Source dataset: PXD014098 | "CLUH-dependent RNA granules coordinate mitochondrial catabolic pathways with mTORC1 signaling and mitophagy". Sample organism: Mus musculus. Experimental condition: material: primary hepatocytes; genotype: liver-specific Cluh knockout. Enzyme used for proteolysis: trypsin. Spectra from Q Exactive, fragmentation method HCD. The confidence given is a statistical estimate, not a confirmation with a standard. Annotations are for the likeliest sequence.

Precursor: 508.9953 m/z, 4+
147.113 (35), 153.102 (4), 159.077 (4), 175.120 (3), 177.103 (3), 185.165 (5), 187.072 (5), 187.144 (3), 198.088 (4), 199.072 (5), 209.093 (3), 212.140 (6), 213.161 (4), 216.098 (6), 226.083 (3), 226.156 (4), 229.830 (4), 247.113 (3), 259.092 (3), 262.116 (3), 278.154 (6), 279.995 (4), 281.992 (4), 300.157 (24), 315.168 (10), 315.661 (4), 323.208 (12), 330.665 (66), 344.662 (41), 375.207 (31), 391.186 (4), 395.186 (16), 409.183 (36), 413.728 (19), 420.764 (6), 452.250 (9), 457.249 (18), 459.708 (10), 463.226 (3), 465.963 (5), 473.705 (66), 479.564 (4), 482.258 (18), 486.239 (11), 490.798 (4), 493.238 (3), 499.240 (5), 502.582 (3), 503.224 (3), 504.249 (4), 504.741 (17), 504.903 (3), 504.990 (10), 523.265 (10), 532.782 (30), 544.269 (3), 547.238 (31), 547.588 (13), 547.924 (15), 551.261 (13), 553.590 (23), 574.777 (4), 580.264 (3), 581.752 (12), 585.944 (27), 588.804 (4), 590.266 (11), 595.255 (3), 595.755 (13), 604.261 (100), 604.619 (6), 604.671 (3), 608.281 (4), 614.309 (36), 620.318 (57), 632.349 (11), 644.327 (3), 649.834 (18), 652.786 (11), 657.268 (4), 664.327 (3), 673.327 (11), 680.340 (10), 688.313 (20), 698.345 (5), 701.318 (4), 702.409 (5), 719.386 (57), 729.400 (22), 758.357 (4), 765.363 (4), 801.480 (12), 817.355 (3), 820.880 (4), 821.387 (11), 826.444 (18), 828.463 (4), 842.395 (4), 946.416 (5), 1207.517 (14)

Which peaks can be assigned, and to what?
147.11	y1
226.16	internal PK
259.09	internal EE
278.15	y2
323.21	internal PPK
344.66	b6^2
375.21	y3
409.18	b7^2
413.73	y7^2
452.25	internal PPKE
473.71	b8^2
486.24	y4-H2O
504.25	y4
504.74	parent-NH3^4
504.99	parent-NH3^4 iso1
523.27	a5
547.24	b9^2
551.26	b5
553.59	b14^3
585.94	b15^3
595.26	b10-H2O^2
595.76	b10-NH3^2
604.26	b10^2
632.35	y5
652.79	b11^2
664.33	y11-H2O^2
673.33	y11^2
680.34	internal PPKEPM
688.31	b6
701.32	b12^2
729.40	y6
765.36	b13^2
817.36	b7
820.88	b14-H2O^2
826.44	y7
1207.52	b10

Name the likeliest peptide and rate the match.
SGRSYHEEFNPPKEPMK - 0.99

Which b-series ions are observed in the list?
b5, b6, b7, b8, b9, b10, b11, b12, b13, b14 and b15.

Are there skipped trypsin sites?
Cleavage did not occur after R3 and K13; the total is 2.